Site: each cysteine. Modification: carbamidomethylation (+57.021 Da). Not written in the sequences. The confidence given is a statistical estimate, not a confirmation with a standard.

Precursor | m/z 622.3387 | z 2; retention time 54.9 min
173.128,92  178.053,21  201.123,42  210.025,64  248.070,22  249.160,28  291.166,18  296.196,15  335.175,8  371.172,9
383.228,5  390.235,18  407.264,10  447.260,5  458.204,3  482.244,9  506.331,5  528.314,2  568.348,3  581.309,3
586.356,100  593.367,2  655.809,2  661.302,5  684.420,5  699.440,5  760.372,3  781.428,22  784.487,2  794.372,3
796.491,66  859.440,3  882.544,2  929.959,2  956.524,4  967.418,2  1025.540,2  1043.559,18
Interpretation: TVSCPIPVVSGK
Est. probability: 99%
Lower-ranked matches: none in contention
Mods: only the fixed ones; Molecular formula: C54H94N14O17S; Calculated monoisotopic mass: 1242.6642 Da; Precursor error: -1.1 ppm; Cleavages seen: 7 of 11; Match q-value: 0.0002; Precursor neutral mass: 1242.663 Da; Residues the ladder does not order: T1-V2, P7-V8, S10-K12
Labelled peaks:
173.128,92 [a(2)]  178.053,21 [?]  201.123,42 [b(2)]  210.025,64 [?]  248.070,22 [internal-SC]  249.160,28 [?]  291.166,18 [y(3)]  296.196,15 [internal-PVV]  335.175,8 [?]  371.172,9 [internal-CPI]
383.228,5 [internal-PVVS]  390.235,18 [y(4)]  407.264,10 [internal-PIPV]  447.260,5 [?]  458.204,3 [internal-SCPI]  482.244,9 [?]  506.331,5 [internal-PIPVV]  528.314,2 [?]  568.348,3 [y(6)-H2O]  581.309,3 [?]
586.356,100 [y(6)]  593.367,2 [internal-PIPVVS]  655.809,2 [?]  661.302,5 [?]  684.420,5 [?]  699.440,5 [y(7)]  760.372,3 [?]  781.428,22 [?]  784.487,2 [?]  794.372,3 [?]
796.491,66 [y(8)]  859.440,3 [?]  882.544,2 [?]  929.959,2 [?]  956.524,4 [y(9)]  967.418,2 [?]  1025.540,2 [y(10)-H2O]  1043.559,18 [y(10)]

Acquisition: The origin of the sample is Salmo salar. Protein cleavage by trypsin. What were the spectra measured on? Q Exactive.